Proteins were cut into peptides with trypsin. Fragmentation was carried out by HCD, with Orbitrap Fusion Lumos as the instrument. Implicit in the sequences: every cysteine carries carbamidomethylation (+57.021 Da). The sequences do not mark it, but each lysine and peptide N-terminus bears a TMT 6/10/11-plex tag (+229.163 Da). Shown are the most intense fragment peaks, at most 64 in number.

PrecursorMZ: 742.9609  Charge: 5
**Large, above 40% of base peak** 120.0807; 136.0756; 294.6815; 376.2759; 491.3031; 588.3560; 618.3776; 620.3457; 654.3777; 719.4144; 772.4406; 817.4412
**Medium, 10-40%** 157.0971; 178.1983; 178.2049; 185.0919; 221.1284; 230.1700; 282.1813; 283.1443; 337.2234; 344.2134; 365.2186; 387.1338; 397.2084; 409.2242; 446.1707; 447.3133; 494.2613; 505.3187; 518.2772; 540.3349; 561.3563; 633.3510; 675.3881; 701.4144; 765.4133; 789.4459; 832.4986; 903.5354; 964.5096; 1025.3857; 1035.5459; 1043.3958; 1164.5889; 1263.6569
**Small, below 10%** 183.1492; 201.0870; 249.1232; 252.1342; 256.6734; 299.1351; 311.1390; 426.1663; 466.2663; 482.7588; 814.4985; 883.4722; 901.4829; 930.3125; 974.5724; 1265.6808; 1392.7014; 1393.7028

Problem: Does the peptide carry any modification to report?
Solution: Yes - oxidation on M12 and oxidation on M19.

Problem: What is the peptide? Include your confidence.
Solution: NPVNYFAEVEQM(+15.99)AFDPSNM(+15.99)PPGIEPSPDK (99%)

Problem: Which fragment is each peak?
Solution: y(1) at 376.28 | y(3) at 588.36 | b(4) at 654.38 | b(5) at 817.44 | y(3)++ at 294.68 | y(5) at 772.44 | imm(F) at 120.08 | imm(Y) at 136.08 | y(2) at 491.30 | b(8) at 1164.59 | PPGIE internal at 494.26 | y(10)++ at 633.35 | b(1) at 344.21 | b(6) at 964.51 | tag ion at 230.17 | b(3) at 540.33 | b(7) at 1035.55 | YF-CO internal at 283.14 | y(4) at 675.39 | PS internal at 185.09 | b(9) at 1263.66 | PSNM(+15.99) internal at 446.17 | PS-CO internal at 157.10 | PGIE internal at 397.21 | a(5) at 789.45 | PPGI internal at 365.22 | y(6)-H2O at 883.47 | b(10) iso1 at 1393.70 | YF internal at 311.14 | b(10) at 1392.70 | y(6) at 901.48 | PSN internal at 299.14 | AE internal at 201.09 | PPG internal at 252.13

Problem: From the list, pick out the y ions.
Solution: y1, y2, y3, y4, y5, y6 and y10.

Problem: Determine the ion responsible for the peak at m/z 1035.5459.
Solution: You are looking at b(7) at m/z 1035.5459, which corresponds to the first 7 residues (NPVNYFA), charge 1+.